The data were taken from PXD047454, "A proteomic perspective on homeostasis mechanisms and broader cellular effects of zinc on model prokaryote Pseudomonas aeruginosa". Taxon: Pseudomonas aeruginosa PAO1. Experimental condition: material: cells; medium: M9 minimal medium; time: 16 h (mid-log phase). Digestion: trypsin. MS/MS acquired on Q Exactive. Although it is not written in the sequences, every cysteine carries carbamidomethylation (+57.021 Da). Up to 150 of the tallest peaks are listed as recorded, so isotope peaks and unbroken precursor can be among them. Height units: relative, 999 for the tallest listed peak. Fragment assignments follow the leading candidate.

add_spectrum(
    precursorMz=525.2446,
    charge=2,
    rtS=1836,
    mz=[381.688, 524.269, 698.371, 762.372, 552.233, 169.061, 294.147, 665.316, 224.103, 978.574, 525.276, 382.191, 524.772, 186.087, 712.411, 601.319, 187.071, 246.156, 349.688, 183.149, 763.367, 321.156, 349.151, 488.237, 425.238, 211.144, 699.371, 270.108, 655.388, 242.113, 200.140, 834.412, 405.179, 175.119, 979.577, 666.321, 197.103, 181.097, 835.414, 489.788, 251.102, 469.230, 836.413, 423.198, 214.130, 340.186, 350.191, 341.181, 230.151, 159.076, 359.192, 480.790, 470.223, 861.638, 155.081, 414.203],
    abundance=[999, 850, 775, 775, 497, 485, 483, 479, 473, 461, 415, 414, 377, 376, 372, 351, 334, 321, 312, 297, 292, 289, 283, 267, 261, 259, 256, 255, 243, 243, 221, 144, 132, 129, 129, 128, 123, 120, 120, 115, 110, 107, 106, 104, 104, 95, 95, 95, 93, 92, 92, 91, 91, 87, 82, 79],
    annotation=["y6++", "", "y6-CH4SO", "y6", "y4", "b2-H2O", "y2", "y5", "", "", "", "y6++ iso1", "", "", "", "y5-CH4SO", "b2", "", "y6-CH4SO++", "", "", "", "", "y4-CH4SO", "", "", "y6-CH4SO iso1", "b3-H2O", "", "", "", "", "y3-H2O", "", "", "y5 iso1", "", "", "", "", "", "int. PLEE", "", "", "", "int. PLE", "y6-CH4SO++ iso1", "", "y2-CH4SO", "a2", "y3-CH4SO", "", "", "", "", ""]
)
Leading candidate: EGTPLEEM[Oxidation]K
Confidence: high, 99%
Alternative assignments: none
Modified residues: oxidation on M8; Calculated monoisotopic mass: 1048.4747 Da; Mass error: -0.0 ppm; Bonds covered: 5 of 8; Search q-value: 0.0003; Protein match: Inosine-5'-monophosphate dehydrogenase (guaB, Q9HXM5); Species: Pseudomonas aeruginosa; Precursor neutral mass: 1048.475 Da; Residues whose order the peaks leave open: E1-G2, M8-K9